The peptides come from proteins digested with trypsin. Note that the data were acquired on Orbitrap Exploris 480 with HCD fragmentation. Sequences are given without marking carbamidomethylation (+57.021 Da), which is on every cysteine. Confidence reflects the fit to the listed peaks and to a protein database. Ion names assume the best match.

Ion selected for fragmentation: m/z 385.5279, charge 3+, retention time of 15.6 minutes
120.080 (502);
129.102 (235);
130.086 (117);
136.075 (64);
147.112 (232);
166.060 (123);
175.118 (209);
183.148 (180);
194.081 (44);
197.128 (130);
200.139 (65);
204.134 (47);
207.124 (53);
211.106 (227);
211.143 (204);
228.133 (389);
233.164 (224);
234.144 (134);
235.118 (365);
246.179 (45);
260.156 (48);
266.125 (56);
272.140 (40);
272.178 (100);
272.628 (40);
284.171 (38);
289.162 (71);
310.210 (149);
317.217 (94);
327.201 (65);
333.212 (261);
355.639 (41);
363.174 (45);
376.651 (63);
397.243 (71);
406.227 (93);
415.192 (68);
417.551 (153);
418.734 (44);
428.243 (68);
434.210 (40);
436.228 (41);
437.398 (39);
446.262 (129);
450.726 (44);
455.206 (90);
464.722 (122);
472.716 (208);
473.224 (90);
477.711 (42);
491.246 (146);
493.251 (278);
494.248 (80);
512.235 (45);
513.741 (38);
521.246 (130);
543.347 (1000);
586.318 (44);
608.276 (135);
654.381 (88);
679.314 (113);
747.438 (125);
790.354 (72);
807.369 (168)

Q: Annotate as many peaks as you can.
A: 175.118 [y_1] | 289.162 [y_2] | 436.228 [y_3] | 493.251 [y_4] | 608.276 [y_5] | 679.314 [y_6] | 807.369 [y_7] | 472.716 [y_8++] | 521.246 [y_9++] | 211.143 [b_2] | 790.354 [y_7-NH3] | 183.148 [a_2] | 363.174 [internal PHQ] | 434.210 [internal PHQA] | 120.080 [immonium F]

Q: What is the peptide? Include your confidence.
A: LPHQAN(+0.98)GFNR (confidence 0.99)

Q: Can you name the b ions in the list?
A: b2.

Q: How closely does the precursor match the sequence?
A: Theoretical m/z = 385.5282, thus error = -0.9 ppm.

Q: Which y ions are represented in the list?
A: y1, y2, y3, y4, y5, y6, y7, y8 and y9.